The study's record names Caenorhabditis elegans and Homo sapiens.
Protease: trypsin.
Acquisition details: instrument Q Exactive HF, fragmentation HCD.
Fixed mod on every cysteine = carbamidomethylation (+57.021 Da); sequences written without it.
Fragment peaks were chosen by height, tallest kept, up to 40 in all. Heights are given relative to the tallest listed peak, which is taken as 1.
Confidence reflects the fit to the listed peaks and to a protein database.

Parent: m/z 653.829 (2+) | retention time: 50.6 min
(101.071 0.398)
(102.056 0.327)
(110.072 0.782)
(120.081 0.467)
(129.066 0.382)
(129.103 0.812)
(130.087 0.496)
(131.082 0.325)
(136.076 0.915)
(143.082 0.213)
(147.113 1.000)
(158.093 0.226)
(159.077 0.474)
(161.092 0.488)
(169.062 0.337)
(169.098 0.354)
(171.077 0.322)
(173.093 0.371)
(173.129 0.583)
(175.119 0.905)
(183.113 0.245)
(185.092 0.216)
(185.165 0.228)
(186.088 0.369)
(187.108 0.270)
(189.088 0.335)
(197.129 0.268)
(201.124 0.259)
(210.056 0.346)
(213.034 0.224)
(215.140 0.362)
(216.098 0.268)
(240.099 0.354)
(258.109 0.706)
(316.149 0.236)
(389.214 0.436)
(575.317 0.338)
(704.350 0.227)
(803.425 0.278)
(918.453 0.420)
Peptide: TSSIDVESVNQK
Certainty: almost certain, 99%
Share of listed intensity explained: 41% | From protein: FHA domain-containing protein (edc-4, A0A8S4QCB9) | Species: Caenorhabditis elegans | Termini: one end was not made by the enzyme | Residues the ladder does not order: T1-S2, S3-D5, S8-V9, N10-Q11
Peak identities:
(101.071 0.398) "immonium Q"
(102.056 0.327) "immonium E"
(110.072 0.782) "unassigned"
(120.081 0.467) "unassigned"
(129.066 0.382) "unassigned"
(129.103 0.812) "y1-H2O"
(130.087 0.496) "y1-NH3"
(131.082 0.325) "unassigned"
(136.076 0.915) "unassigned"
(143.082 0.213) "unassigned"
(147.113 1.000) "y1"
(158.093 0.226) "unassigned"
(159.077 0.474) "unassigned"
(161.092 0.488) "a2"
(169.062 0.337) "unassigned"
(169.098 0.354) "unassigned"
(171.077 0.322) "b2-H2O"
(173.093 0.371) "unassigned"
(173.129 0.583) "unassigned"
(175.119 0.905) "unassigned"
(183.113 0.245) "unassigned"
(185.092 0.216) "unassigned"
(185.165 0.228) "unassigned"
(186.088 0.369) "unassigned"
(187.108 0.270) "unassigned"
(189.088 0.335) "b2"
(197.129 0.268) "unassigned"
(201.124 0.259) "unassigned"
(210.056 0.346) "unassigned"
(213.034 0.224) "unassigned"
(215.140 0.362) "unassigned"
(216.098 0.268) "unassigned"
(240.099 0.354) "unassigned"
(258.109 0.706) "b3-H2O"
(316.149 0.236) "internal SID"
(389.214 0.436) "y3"
(575.317 0.338) "y5"
(704.350 0.227) "y6"
(803.425 0.278) "y7"
(918.453 0.420) "b9"